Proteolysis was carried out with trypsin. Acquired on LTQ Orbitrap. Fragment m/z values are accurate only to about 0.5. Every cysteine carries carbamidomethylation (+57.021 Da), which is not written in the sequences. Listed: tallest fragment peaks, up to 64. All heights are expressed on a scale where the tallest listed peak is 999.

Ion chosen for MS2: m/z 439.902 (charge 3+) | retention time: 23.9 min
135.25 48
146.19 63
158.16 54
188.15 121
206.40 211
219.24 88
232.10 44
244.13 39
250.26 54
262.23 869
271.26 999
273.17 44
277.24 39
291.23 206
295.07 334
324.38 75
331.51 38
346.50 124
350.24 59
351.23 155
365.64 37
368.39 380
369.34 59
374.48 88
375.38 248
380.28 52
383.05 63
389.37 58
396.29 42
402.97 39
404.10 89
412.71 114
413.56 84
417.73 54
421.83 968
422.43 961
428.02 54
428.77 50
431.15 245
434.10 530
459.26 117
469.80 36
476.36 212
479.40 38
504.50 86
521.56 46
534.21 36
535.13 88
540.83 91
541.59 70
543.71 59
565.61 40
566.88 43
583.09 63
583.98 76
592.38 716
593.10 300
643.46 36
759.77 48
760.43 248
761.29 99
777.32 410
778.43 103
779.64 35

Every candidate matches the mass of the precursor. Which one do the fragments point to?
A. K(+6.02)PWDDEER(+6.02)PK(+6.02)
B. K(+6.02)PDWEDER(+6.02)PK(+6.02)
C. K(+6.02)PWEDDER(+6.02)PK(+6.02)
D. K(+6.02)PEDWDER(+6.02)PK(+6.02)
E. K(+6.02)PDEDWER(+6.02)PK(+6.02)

Best fit: D
Ion matches (b and y): 13 for A, 13 for B, 13 for C, 16 for D and 14 for E.

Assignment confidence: confident, 99%
Labelled peaks:
y2: 250.26
y4^2: 271.26
y6^2: 421.83
y7^2: 479.40
y9^2: 592.38
b4: 476.36
b6: 777.32
y1-H2O: 135.25
b4-NH3: 459.26
b8^2 or y8-H2O^2: 535.13
parent-H2O^3: 434.10
b6 M+1: 778.43